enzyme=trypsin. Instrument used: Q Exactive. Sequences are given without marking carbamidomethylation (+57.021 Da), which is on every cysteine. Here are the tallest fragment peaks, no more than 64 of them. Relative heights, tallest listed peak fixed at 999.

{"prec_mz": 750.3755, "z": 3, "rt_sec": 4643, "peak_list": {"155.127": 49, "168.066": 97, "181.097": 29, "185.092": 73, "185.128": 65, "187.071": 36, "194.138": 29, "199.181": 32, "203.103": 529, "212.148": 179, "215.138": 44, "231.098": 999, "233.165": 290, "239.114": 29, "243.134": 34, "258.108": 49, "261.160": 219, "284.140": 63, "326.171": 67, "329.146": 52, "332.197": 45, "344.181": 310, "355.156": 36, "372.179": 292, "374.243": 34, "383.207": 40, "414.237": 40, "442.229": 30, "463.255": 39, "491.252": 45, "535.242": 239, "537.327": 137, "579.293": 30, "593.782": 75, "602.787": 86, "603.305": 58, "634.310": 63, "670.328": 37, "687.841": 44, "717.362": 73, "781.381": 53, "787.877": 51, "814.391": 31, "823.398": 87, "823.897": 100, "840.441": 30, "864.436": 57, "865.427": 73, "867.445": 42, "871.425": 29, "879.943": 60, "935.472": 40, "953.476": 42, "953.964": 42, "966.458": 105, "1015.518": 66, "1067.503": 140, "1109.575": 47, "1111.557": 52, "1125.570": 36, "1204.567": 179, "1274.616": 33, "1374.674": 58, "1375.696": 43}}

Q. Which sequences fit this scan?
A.
#1 TELFIAAEGIHTGQFVYCGK(+8) [secure]

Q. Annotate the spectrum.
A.
155.127: y1+
185.128: int IA
187.071: int EG
194.138: y2-H2O+
203.103: a2+
212.148: y2+
215.138: int EL-CO
231.098: b2+
233.165: int LF-CO
239.114: int HT
243.134: int EL
258.108: int AEG
261.160: int LF
326.171: b3-H2O+
329.146: int AAEG
332.197: int FIA
344.181: b3+
355.156: y3-NH3+
372.179: y3+
374.243: int LFI
463.255: a4+
491.252: b4+
535.242: y4+
593.782: y10-H2O++
602.787: y10++
634.310: y5+
687.841: y12++
781.381: y6+
787.877: y14++
814.391: y15-H2O++
823.398: y15++
823.897: y15++ M+1
871.425: y16-NH3++
879.943: y16++
953.476: y17++
966.458: y8+
1067.503: y9+
1204.567: y10+
1374.674: y12+

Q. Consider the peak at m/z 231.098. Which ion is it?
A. The ion b2+ gives the peak at m/z 231.098; it corresponds to the first 2 residues (TE), charge 1+.